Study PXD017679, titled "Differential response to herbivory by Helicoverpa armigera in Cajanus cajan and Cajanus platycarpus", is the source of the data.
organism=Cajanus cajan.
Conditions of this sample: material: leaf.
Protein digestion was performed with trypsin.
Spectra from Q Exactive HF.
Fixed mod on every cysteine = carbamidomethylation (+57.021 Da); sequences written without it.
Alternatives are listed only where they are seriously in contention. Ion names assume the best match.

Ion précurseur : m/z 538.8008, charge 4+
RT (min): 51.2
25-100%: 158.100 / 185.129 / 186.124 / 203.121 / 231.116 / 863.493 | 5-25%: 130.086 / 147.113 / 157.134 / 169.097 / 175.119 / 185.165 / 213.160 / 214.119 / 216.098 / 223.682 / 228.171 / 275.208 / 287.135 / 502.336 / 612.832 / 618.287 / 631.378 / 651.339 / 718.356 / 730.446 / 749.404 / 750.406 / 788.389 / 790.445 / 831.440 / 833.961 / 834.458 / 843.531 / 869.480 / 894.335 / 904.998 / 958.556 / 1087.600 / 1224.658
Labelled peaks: 130.086 y1-NH3 | 147.113 y1 | 157.134 int. IA-CO | 185.129 int. IA | 185.165 int. VI-CO | 203.121 a2 | 213.160 int. VI | 216.098 int. ASG | 228.171 int. VK | 231.116 b2 | 275.208 y2 | 287.135 int. AASG | 502.336 y4 | 612.832 y10++ | 631.378 y5 | 730.446 y6 | 790.445 y14++ | 833.961 y15++ | 834.458 y15++ M+1 | 843.531 y7 | 869.480 y16++ | 904.998 y17++ | 958.556 y8 | 1087.600 y9 | 1224.658 y10
Putative peptide: MVIAASGAVKHEDIVEQVKK
P(correct): 0.99
Could also be: none
PTMs: none
Formula: C94H162N26O29S
Monoisotopic mass: 2151.1722 Da
Mass error: +0.9 ppm
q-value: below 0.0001
From protein: Mitochondrial-processing peptidase subunit beta (KK1_030138, A0A151S069)
Measured neutral mass: 2151.174 Da